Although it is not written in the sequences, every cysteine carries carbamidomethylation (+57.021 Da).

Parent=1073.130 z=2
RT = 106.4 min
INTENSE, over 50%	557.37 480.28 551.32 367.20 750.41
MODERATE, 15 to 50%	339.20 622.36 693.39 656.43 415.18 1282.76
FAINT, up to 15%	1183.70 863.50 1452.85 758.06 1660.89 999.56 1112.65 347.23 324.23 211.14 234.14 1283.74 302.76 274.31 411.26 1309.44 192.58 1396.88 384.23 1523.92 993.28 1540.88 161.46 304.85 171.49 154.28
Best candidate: [Gln->pyro-Glu]-QVGVLAAAGLVALDEVVPLLSK [firm, 99%]
Monoisotopic mass: 2144.2457 Da | Matched intensity: 82% | Backbone bonds with an ion: 14 of 21 | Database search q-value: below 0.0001 | From protein: LD34157p (Dmel\CG10184, Q9VCK6) | Location: 246-267 | Residues the ladder does not order: Q1-V4, D14-V16, P18-L19, S21-K22
Fragment assignments:
ion	m/z
int(PL)	211.14
y2	234.14
int(PLL)	324.23
a4	339.20
y3	347.23
b4	367.20
int(PLLS)	411.26
b5	480.28
b6	551.32
y5	557.37
b7	622.36
y6	656.43
b8	693.39
b9	750.41
b10	863.50
y9	999.56
y10	1112.65
y11	1183.70
y12	1282.76
y14	1452.85
y15	1523.92

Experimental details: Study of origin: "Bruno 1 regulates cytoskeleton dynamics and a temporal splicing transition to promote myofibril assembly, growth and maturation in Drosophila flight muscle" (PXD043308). Species of origin: Drosophila melanogaster. Recorded for this sample: material: flight muscle. Enzymatic digestion was performed using trypsin. MS2 spectra: HCD, acquired on Q Exactive HF.